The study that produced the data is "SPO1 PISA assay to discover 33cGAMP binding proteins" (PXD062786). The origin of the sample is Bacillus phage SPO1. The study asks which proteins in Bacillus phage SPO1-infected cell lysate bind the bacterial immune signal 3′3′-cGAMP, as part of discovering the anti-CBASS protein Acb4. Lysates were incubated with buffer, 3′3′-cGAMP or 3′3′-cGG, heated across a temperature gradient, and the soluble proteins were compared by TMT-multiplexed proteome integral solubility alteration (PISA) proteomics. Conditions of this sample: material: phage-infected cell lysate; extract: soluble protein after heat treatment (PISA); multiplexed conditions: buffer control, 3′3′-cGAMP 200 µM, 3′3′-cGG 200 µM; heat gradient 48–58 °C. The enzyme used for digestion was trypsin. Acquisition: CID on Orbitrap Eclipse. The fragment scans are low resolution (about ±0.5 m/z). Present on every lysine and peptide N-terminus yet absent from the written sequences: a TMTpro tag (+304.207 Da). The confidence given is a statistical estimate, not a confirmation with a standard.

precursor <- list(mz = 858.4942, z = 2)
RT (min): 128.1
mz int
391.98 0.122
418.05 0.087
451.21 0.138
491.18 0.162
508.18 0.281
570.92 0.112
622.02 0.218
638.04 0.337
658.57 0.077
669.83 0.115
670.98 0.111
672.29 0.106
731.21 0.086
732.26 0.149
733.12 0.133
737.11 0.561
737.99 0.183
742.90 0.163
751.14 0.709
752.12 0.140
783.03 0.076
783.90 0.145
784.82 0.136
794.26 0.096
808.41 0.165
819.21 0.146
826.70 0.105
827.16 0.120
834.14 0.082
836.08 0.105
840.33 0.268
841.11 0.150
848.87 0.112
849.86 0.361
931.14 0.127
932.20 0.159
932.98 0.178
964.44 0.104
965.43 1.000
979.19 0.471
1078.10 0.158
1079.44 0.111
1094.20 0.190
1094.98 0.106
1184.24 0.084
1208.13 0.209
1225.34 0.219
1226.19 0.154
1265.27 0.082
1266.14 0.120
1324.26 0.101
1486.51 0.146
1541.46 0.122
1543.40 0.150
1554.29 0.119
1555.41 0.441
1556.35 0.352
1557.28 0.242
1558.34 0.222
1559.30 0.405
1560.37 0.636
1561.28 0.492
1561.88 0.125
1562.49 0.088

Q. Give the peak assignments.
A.
* 451.21 = y1 +K
* 508.18 = y2 +G
* 622.02 = y3 +N
* 751.14 = y4 +E
* 979.19 = y6 +LD
* 1225.34 = y8 +FV
* 1324.26 = y9 +V
* 391.98 = b1 +S
* 491.18 = b2 +V
* 638.04 = b3 +F
* 737.11 = b4 +V
* 965.43 = b6 +LD
* 1094.20 = b7 +E
* 1265.27 = b9 +NG
* 737.99 = b4 isotope
* 752.12 = y4 isotope
* 1226.19 = y8 isotope

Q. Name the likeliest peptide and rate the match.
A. SVFVLDENGK
Estimated confidence: 0.99

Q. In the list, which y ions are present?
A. y1, y2, y3, y4, y6, y8 and y9.

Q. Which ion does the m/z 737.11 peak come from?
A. You are looking at b4 at m/z 737.11, which corresponds to the first 4 residues (SVFV), charge 1+.

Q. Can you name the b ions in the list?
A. b1, b2, b3, b4, b6, b7 and b9.